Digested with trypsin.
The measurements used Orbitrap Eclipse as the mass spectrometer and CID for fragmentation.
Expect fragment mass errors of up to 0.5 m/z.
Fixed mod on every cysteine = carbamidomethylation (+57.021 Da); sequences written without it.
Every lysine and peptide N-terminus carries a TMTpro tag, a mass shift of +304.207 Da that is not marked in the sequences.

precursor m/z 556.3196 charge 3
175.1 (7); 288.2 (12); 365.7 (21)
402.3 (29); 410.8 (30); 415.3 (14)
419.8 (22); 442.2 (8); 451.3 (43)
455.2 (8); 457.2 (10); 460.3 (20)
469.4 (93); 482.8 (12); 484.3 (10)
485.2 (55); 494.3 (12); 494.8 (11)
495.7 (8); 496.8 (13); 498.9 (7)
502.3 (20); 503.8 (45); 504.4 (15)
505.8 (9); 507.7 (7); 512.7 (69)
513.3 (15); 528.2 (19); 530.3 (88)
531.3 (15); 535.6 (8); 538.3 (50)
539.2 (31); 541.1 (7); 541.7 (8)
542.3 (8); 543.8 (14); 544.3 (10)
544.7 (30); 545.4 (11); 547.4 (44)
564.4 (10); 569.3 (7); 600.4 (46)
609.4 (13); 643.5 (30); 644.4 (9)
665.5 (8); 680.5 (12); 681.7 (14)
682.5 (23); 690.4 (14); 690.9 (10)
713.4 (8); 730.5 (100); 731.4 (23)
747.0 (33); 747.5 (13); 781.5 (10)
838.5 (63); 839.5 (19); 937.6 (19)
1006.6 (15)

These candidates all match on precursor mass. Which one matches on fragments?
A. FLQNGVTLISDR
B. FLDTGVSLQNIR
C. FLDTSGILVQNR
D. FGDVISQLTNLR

Answer: B
Matches among the b and y ions: 2 for A, 13 for B, 4 for C and 3 for D.

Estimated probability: 0.99
Peak identities: 175.1 is y1, 288.2 is y2, 365.7 is y6²⁺, 402.3 is y3, 415.3 is y7²⁺, 460.3 is b6-H2O²⁺, 469.4 is b6²⁺, 494.3 is y9²⁺, 503.8 is b7-H2O²⁺, 512.7 is b7²⁺, 530.3 is y4, 531.3 is y4 isotope, 547.4 is b2-H2O, 569.3 is b8²⁺, 643.5 is y5, 644.4 is y5 isotope, 680.5 is b3, 690.4 is b10²⁺, 730.5 is y6, 731.4 is y6 isotope, 747.0 is b11²⁺, 781.5 is b4, 838.5 is b5, 839.5 is b5 isotope, 937.6 is b6, 1006.6 is b7-H2O